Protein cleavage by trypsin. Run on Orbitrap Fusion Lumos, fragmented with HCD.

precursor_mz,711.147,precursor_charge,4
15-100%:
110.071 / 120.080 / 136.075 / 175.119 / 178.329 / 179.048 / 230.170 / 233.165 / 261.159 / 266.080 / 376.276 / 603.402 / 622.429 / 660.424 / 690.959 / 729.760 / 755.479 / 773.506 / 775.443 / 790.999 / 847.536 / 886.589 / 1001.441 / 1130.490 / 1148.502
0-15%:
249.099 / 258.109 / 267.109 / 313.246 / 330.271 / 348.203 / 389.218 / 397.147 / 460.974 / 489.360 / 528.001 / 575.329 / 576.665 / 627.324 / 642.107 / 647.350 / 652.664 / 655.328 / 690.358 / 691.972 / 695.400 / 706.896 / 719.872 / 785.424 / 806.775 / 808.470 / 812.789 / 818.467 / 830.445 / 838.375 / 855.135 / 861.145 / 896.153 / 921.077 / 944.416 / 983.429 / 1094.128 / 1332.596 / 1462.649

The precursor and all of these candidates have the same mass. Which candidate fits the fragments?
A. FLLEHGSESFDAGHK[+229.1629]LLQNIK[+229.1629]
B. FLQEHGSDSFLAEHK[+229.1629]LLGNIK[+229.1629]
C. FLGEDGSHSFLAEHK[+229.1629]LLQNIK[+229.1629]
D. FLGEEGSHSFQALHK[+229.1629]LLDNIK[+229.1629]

B; FLQEHGSDSFLAEHK[+229.1629]LLGNIK[+229.1629]. The counts of b and y ions that match are 5 for A, 25 for B, 6 for C and 6 for D.

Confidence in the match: 99%
Matched peaks: {"110.071": "Imm-H", "120.080": "Imm-F", "230.170": "tag ion", "233.165": "a2", "249.099": "int EH-H2O", "258.109": "int QE", "261.159": "b2", "267.109": "int EH", "376.276": "y1", "389.218": "b3", "397.147": "int HGSD", "460.974": "y8 3+", "489.360": "y2", "603.402": "y3", "622.429": "y7 2+", "627.324": "a5", "652.664": "b15 3+", "655.328": "b5", "660.424": "y4", "690.358": "b16 3+", "690.959": "y8 2+", "695.400": "int AEHK[+229.1629]", "706.896": "precursor-NH3 4+", "729.760": "y16 3+", "755.479": "y9 2+", "773.506": "y5", "775.443": "y17 3+", "790.999": "y10 2+", "818.467": "y18 3+", "847.536": "y11 2+", "861.145": "y19 3+", "886.589": "y6", "921.077": "y12 2+", "983.429": "b9-H2O", "1001.441": "b9", "1094.128": "y16 2+", "1130.490": "b10-H2O", "1148.502": "b10"}